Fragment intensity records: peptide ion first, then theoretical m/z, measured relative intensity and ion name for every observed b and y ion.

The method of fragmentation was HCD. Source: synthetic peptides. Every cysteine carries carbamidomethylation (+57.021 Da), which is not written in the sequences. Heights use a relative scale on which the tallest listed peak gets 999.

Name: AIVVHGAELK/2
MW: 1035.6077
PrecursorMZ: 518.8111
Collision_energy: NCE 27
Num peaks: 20
147.11 140 y1
185.13 619 b2
260.20 370 y2
284.20 559 b3
327.68 220 y6^2
377.22 290 y7^2
383.27 90 b4
389.24 30 y3
426.75 999 y8^2
460.28 30 y4
483.29 150 y9^2
517.30 420 y5
520.32 150 b5
577.35 20 b6
648.38 30 b7
654.36 729 y6
753.43 569 y7
777.43 280 b8
852.49 609 y8
890.51 100 b9

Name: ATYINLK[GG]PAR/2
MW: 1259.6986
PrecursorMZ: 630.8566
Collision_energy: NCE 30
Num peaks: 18
173.09 70 b2
175.12 120 y1
336.16 150 b3
343.21 490 y3
406.74 30 y6^2
449.24 30 b4
463.28 60 y7^2
544.81 90 y8^2
563.28 30 b5
585.35 350 y4
595.34 40 y9^2
676.37 60 b6
698.43 300 y5
812.47 999 y6
918.50 50 b7
925.56 340 y7
1015.56 40 b8
1088.62 160 y8

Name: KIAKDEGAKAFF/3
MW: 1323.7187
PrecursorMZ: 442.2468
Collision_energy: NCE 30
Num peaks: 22
166.09 999 y1
242.19 88 b2
278.68 44 b5^2
313.15 220 y2
313.22 103 b3
343.20 29 b6^2
384.19 15 y3
407.23 15 b8^2
441.32 29 b4
471.27 88 b9^2
506.76 220 y9^2
512.29 88 y4
542.28 558 y10^2
556.35 29 b5
580.33 132 b11^2
583.32 44 y5
598.82 529 y11^2
640.35 176 y6
769.39 59 y7
813.45 88 b8
884.41 147 y8
1012.51 29 y9

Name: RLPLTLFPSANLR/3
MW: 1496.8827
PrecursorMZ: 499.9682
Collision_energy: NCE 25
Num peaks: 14
329.19 549 y6^2
347.73 40 b6^2
402.25 10 y3
402.72 110 y7^2
421.27 20 b7^2
473.28 40 y4
480.33 30 b4
560.32 120 y5
581.38 180 b5
657.37 999 y6
694.46 689 b6
804.44 80 y7
841.53 270 b7
917.52 10 y8

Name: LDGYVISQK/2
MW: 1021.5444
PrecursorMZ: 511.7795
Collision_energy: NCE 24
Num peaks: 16
147.11 200 y1
229.12 480 b2
275.17 30 y2
286.14 210 b3
362.20 280 y3
397.72 30 y7^2
449.20 80 b4
455.24 20 y8^2
475.29 350 y4
548.27 60 b5
574.36 539 y5
661.36 60 b6
737.42 120 y6
794.44 999 y7
876.45 20 b8
909.47 689 y8

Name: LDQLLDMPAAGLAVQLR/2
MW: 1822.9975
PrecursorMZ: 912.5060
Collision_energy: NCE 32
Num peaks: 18
175.12 70 y1
229.12 70 b2
288.20 30 y2
357.18 430 b3
416.26 50 y3
470.26 150 b4
583.34 50 b5
586.37 60 y5
698.37 40 b6
756.47 110 y7
827.51 60 y8
829.41 20 b7
898.55 40 y9
995.60 999 y10
1126.64 270 y11
1241.67 330 y12
1354.75 150 y13
1467.84 30 y14

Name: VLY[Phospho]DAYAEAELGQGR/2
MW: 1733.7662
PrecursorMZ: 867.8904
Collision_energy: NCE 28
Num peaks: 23
175.12 40 y1
213.16 230 b2
232.14 110 y2
360.20 70 y3
417.22 310 y4
456.19 250 b3
530.30 260 y5
571.22 260 b4
642.25 220 b5
659.35 240 y6
730.38 519 y7
805.32 110 b6
818.36 30 y14^2
859.43 589 y8
876.35 100 b7
930.46 999 y9
1005.40 40 b8
1076.43 30 b9
1093.53 799 y10
1164.56 290 y11
1205.48 70 b10
1279.59 330 y12
1522.62 410 y13

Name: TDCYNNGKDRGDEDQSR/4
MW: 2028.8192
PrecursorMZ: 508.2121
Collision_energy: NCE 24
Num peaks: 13
217.08 150 b2
377.11 20 b3
390.21 20 y3
481.72 20 y8^2
497.56 50 y13^3
539.23 20 y9^2
551.91 190 y14^3
605.26 999 y15^3
631.79 20 y11^2
643.60 450 y16^3
688.81 10 y12^2
745.83 30 y13^2
827.36 10 y14^2

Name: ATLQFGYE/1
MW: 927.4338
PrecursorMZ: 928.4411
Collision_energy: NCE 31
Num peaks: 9
148.06 309 y1
173.09 454 b2
286.18 182 b3
311.12 999 y2
414.23 745 b4
515.21 636 y4
561.30 309 b5
618.32 145 b6
643.27 145 y5

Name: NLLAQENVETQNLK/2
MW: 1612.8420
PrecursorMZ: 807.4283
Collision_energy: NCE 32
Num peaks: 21
147.11 80 y1
228.13 999 b2
260.20 60 y2
341.22 939 b3
374.24 170 y3
412.26 150 b4
502.30 140 y4
540.31 30 b5
601.80 20 y10^2
603.35 370 y5
669.36 40 b6
732.39 430 y6
783.40 10 b7
831.46 150 y7
882.47 20 b8
945.50 300 y8
1074.54 390 y9
1202.60 290 y10
1240.62 10 b11
1273.64 609 y11
1386.72 170 y12

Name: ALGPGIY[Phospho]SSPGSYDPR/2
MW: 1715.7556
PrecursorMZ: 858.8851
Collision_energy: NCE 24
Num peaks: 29
175.12 10 y1
185.13 10 b2
242.15 10 b3
272.17 999 y2
339.20 10 b4
387.20 40 y3
396.22 40 b5
509.31 130 b6
550.26 20 y4
637.29 10 y5
661.28 20 y11^2
689.79 10 y12^2
694.32 20 y6
738.31 759 y13^2
752.34 70 b7
766.82 959 y14^2
791.37 240 y7
823.37 60 y15^2
839.37 30 b8
878.40 70 y8
926.40 80 b9
965.43 120 y9
1167.51 10 b12
1208.46 220 y10
1321.55 30 y11
1330.57 10 b13
1378.57 20 y12
1445.60 190 b14
1532.64 10 y14